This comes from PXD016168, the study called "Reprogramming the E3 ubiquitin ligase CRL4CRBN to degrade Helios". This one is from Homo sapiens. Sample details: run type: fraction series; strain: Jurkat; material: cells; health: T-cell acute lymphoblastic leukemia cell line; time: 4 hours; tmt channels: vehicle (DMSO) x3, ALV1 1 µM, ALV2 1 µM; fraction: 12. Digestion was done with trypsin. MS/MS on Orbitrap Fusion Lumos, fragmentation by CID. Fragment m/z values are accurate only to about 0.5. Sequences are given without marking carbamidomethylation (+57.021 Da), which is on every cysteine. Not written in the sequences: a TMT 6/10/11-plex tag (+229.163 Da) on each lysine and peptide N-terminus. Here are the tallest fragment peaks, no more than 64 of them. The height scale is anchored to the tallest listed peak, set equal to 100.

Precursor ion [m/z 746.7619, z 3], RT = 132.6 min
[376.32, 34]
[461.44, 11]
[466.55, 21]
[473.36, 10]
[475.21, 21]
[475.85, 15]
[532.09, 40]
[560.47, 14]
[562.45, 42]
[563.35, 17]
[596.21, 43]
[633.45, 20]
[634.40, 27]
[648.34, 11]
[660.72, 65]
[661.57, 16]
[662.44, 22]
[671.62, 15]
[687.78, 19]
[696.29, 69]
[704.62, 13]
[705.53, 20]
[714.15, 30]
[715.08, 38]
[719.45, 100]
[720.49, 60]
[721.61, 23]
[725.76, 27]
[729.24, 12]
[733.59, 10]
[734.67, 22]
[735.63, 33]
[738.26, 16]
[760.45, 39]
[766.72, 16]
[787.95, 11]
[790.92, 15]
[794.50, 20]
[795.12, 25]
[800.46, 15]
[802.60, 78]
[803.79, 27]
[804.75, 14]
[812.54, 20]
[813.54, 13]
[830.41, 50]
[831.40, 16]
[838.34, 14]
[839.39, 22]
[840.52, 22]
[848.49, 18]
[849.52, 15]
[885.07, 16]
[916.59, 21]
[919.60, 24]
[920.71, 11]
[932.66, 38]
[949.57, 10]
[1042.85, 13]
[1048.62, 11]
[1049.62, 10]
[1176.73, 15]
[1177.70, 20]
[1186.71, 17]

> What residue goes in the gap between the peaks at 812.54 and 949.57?
Gap of 137.03 observed, consistent with residue mass 137.06 for histidine (H).

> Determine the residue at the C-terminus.
Lysine, K.

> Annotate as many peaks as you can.
y1 = 376.32, b8^2+ = 532.09, y2 = 562.45, y2 M+1 = 563.35, b9^2+ = 596.21, y3 = 633.45, b10^2+ = 660.72, b11^2+ = 696.29, y10^2+ = 714.15, y4 = 720.49, y4 M+1 = 721.61, b13-H2O^2+ or b6-H2O = 794.50, b6 = 812.54, b6 M+1 = 813.54, y5 = 848.49, y6 = 919.60, y6 M+1 = 920.71, b7 = 949.57, y7 = 1048.62, y8 = 1176.73

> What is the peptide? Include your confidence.
ALPTLSHIQEAQSAWK, probability 99%